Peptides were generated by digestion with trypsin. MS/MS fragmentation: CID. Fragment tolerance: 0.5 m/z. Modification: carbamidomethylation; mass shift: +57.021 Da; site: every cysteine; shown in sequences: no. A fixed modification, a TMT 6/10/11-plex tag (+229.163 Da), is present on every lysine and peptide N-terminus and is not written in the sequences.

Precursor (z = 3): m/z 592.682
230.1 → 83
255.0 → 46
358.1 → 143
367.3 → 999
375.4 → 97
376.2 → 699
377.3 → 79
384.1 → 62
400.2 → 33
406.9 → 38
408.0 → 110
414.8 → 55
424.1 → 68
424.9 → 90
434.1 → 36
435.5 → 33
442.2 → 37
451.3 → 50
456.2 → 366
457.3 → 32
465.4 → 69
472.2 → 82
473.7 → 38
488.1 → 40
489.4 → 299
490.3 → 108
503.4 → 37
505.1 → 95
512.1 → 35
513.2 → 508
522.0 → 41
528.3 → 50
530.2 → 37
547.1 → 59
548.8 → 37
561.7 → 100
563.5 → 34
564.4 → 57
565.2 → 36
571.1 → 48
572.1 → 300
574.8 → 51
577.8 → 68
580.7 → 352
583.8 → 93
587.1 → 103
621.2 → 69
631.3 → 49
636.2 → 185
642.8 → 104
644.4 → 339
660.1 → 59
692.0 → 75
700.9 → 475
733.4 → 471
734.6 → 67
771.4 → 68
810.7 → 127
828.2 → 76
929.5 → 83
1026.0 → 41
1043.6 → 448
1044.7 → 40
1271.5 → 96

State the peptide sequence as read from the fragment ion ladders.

For precursor m/z 592.682 and charge 3+: neutral mass 1775.024 Da.

From the C-terminus, the y series, with water plus one proton (19.018) as its origin:
y1 376.2: +357.2 = K(+229.16)
y2 489.4: +113.2 = L/I
y3 636.2: +146.8 = F
y4 733.4: +97.2 = P
Spacing between the final y ion and MH+: 1042.6 = unidentified residues

Start at 1.007 (a proton) and follow the b series from the N-terminus:
b2 400.2: +399.2 = a gap that may be A + V, or G + L/I, after taking off the terminal +229.16 (this step gives no order)
b3 513.2: +113.0 = L/I
b5 771.4: +258.2 = tentatively E + E
b6 828.2: +56.8 = G
b7 929.5: +101.3 = T
b8 1043.6: +114.1 = N

Combined: [399.2 Da]L[258.2 Da]GTNPFLK. These steps give only the mass of each gap. L is written for L/I.

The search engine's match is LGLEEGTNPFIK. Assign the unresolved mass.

399.2 = (tmt)-LG (calculated 399.268)
258.2 = EE (calculated 258.085)
Calculated mass 1775.023 Da; observed 1775.024 Da.

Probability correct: 99%
Peak assignments:
  376.2 y1+
  489.4 y2+
  636.2 y3+
  733.4 y4+
  367.3 y4++
  503.4 y7++
  400.2 b2+
  513.2 b3+
  771.4 b5+
  828.2 b6+
  414.8 b6++
  929.5 b7+
  465.4 b7++
  1043.6 b8+
  571.1 b9++
  644.4 b10++
  700.9 b11++
  472.2 y2-NH3+
  456.2 b7-H2O++
  561.7 b9-H2O++
  692.0 b11-H2O++
  377.3 y1+ iso1
  490.3 y2+ iso1
  734.6 y4+ iso1
  1044.7 b8+ iso1